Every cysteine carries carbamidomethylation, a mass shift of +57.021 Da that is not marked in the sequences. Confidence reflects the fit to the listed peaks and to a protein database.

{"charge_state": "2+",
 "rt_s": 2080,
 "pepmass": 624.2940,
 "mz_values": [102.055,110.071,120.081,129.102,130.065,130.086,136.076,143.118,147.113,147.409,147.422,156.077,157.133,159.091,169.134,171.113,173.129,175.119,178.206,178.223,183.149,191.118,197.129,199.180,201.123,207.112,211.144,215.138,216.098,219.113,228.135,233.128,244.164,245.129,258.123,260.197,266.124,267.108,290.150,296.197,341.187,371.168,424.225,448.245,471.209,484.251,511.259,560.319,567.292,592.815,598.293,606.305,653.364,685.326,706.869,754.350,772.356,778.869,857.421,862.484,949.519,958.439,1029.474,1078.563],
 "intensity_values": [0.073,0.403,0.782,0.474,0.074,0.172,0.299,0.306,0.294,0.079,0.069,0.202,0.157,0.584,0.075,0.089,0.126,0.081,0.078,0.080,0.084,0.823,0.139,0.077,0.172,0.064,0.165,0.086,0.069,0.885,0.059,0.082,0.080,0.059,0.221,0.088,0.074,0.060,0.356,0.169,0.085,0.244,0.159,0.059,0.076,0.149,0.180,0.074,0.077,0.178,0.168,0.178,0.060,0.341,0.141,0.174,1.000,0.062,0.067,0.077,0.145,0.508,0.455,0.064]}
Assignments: H immonium at 110.071 | F immonium at 120.081 | y(1)+ at 156.077 | W immonium at 159.091 | LS-CO internal at 173.129 | a(2)+ at 191.118 | LS internal at 201.123 | SQ internal at 216.098 | b(2)+ at 219.113 | NL internal at 228.135 | AW internal at 258.123 | y(2)-H2O+ at 266.124 | y(2)-NH3+ at 267.108 | b(3)+ at 290.150 | y(3)+ at 371.168 | y(8)-NH3++ at 471.209 | y(4)+ at 484.251 | y(5)+ at 598.293 | y(6)+ at 685.326 | y(7)-H2O+ at 754.350 | y(7)+ at 772.356 | y(8)+ at 958.439 | y(9)+ at 1029.474
ID: AFAWSSNLSQH (0.99)
Bonds covered: 8 of 10; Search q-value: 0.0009; Measured neutral mass: 1246.573 Da; Peptide ends: one end was not made by the enzyme; Residues whose order the peaks leave open: A1-F2, S9-Q10

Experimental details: Sample conditions: run type: standard; material: synthetic tryptic peptide pool. Mass spectrometer Orbitrap Fusion ETD, fragmentation HCD. These are synthetic peptides, not a digest.